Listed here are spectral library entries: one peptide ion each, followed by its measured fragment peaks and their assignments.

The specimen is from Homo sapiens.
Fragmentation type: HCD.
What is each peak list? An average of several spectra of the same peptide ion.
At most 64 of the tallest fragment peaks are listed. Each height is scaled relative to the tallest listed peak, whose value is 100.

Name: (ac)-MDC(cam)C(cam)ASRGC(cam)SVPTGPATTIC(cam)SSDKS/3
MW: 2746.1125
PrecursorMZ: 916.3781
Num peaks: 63
110.07 6
127.09 6
129.10 20
133.04 33 immonium C(cam)
133.06 7
139.05 6
146.06 8 a1
171.11 15
174.06 8 b1
179.05 12
181.10 9
199.11 12
226.12 12 internal-GPA
234.14 8 y2
238.12 21 internal-PTG-H2O
256.13 16 internal-PTG
327.17 12 internal-TGPA
424.22 14 internal-PTGPA
523.24 13 y5
550.28 26
589.17 9
590.29 9
608.31 12
683.27 32 y6
711.33 16 y14++
711.83 25 y14++ iso1
780.34 14
796.35 18 y7
817.86 35
882.39 12
897.40 28 y8
899.40 25
908.91 14
923.32 20 b7
980.33 11 b8
998.44 14 y9
999.45 18
1059.44 17
1060.44 26
1069.48 13 y10
1140.36 16 b9
1166.53 40 y11
1188.52 15
1199.41 20 a10
1200.41 22 a10 iso1
1209.39 38 b10-H2O
1210.39 48 b10-H2O iso1
1223.56 35 y12
1227.40 37 b10
1228.40 51 b10 iso1
1298.47 83 a11
1299.48 100 a11 iso1
1308.56 37
1317.61 14
1325.61 20
1326.47 59 b11
1327.47 70 b11 iso1
1328.47 81 b11 iso2
1334.60 10
1335.59 11
1409.60 29
1421.66 64 y14
1422.66 89 y14 iso1
Estimated probability: 99%